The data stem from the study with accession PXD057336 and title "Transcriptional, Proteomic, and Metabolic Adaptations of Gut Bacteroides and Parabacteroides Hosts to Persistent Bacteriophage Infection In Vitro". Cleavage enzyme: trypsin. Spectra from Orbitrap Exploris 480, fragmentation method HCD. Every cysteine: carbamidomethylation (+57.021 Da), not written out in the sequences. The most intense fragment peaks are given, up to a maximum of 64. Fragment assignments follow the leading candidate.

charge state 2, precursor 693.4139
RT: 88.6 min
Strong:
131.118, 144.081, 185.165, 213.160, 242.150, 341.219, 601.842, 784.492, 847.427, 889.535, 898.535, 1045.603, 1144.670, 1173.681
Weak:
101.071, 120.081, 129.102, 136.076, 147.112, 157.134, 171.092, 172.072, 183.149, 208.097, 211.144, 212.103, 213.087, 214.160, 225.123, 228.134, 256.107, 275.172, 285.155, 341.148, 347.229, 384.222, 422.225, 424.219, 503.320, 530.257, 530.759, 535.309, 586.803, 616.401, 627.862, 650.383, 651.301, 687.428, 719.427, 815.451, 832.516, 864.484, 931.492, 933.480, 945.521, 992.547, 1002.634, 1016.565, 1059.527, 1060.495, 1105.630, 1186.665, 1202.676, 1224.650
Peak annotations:
m/z 147.112: y1
m/z 347.229: y3
m/z 503.320: y5
m/z 616.401: y6
m/z 784.492: y8
m/z 898.535: y9
m/z 1045.603: y10
m/z 1144.670: y11
m/z 242.150: b2
m/z 341.219: b3
m/z 129.102: y1-H2O
m/z 627.862: y12-H2O++
m/z 225.123: b2-NH3
m/z 212.103: NP internal
m/z 228.134: QV internal
m/z 101.071: imm Q
m/z 120.081: imm F
Possible sequences:
- LQVFNPALGVSLK [99%]
Mods: none; Precursor mass error: +3.9 ppm; Intensity explained: 44%; Cleavages seen: 8 of 12; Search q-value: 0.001; Precursor neutral mass: 1384.813 Da; Residues whose order the peaks leave open: L1-Q2, P6-A7, G9-V10, S11-L12
Further peaks fit a co-eluting peptide: VINGLGIAIISTSK (2+, m/z 693.42): b2 213.160, b4 384.222, y4 422.225, y5 535.309, y7 719.427, y8 832.516, y9 889.535, y12 1173.681